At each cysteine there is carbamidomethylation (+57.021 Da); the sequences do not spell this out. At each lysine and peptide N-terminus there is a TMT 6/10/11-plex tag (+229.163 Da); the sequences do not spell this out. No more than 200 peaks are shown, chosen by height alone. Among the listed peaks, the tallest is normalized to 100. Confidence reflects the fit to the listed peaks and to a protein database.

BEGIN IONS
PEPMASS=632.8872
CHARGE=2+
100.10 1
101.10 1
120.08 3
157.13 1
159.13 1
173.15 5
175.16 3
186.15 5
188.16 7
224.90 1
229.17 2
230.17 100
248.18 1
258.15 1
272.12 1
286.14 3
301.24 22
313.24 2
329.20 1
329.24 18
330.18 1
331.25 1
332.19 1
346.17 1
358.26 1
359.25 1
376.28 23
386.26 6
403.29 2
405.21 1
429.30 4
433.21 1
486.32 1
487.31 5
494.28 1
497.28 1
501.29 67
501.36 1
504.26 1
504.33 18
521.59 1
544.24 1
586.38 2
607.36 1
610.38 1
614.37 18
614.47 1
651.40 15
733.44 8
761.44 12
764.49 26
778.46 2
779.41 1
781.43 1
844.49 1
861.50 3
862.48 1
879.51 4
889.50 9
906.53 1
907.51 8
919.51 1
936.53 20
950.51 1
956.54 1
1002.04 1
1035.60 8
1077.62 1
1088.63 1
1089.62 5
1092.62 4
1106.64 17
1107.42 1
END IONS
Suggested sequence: VGDLFQK, 99%
Precursor error: +0.5 ppm
Protein: Breakpoint cluster region protein (BCR, P11274)
Protein positions: 577-583
Taxon: Homo sapiens
Precursor neutral mass: 1263.760 Da
Ion assignments: 230.17 is cleaved tag | 501.29 is b3 | 764.49 is y4 | 376.28 is y1 | 301.24 is a1 | 936.53 is y6 | 329.24 is b1 | 504.33 is y2 | 614.37 is b4 | 651.40 is y3 | 761.44 is b5 | 889.50 is b6 | 733.44 is a5 | 386.26 is b2 | 487.31 is y2-NH3 | 879.51 is y5 | 861.50 is y5-H2O | 120.08 is F immonium | 286.14 is internal GDL | 586.38 is a4 | 486.32 is y2-H2O | 862.48 is y5-NH3 | 433.21 is internal GDLF | 358.26 is a2 | 919.51 is y6-NH3 | 359.25 is y1-NH3

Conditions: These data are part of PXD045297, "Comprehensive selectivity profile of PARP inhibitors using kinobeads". Material from Homo sapiens was analysed. Sample details: material: lysate mix of HEK293, K-562, HepG2 cells and placenta; method: kinobeads pull-down, TMT labelled. Protease for the digest: trypsin.